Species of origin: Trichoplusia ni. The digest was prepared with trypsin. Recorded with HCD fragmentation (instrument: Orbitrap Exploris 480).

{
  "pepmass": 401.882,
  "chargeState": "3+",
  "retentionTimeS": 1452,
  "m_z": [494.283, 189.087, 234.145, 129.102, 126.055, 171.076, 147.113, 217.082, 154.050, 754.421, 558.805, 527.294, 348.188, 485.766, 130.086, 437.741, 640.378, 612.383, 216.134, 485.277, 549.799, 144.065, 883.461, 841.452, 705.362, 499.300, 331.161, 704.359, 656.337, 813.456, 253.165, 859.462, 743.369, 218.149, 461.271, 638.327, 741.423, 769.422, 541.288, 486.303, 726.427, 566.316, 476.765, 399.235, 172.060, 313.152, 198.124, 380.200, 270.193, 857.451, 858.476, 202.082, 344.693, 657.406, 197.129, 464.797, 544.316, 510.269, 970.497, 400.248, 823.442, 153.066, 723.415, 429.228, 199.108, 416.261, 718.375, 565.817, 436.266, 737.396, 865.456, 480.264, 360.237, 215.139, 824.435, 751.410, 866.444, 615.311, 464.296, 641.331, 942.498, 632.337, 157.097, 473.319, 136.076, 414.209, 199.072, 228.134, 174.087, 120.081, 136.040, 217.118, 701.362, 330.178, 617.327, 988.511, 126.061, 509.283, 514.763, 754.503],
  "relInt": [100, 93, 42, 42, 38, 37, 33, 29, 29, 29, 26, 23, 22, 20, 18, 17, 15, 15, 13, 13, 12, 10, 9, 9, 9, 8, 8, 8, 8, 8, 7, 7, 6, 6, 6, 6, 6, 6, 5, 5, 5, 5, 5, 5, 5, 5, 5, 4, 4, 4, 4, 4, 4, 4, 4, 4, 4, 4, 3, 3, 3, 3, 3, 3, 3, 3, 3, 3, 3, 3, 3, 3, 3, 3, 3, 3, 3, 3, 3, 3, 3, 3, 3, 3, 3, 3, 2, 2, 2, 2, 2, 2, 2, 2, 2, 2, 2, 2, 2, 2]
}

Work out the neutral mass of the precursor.
(m/z − 1.00728) × 3 = 1202.624 Da.

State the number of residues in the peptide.
Number of residues: 10.

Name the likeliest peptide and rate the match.
SEIREQINSK (prob. 99%)

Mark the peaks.
mz,ion
129.102,y1-H2O
130.086,y1-NH3
147.113,y1
174.087,int. NS-CO
189.087,a2
199.072,b2-H2O
202.082,int. NS
216.134,y2-H2O
217.082,b2
217.118,y2-NH3
228.134,int. IN
234.145,y2
270.193,int. IR
330.178,y3-H2O
331.161,y3-NH3
348.188,y3
399.235,int. EIR
414.209,int. REQ
429.228,y7-NH3++
437.741,y7++
461.271,y4
485.277,y8-H2O++
485.766,y8-NH3++
494.283,y8++
527.294,int. IREQ
549.799,y9-H2O++
558.805,y9++
615.311,b5
718.375,y6
743.369,b6
857.451,y7-NH3
942.498,a8
970.497,b8

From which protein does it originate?
RuvB-like helicase (LOC113508933, A0A7E5X5W2), residues 269 to 278.

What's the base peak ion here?
At m/z 494.283 the ion is y8++, which denotes the last 8 residues (IREQINSK), charge 2+.

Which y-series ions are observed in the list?
y1, y2, y3, y4, y6, y7, y8 and y9.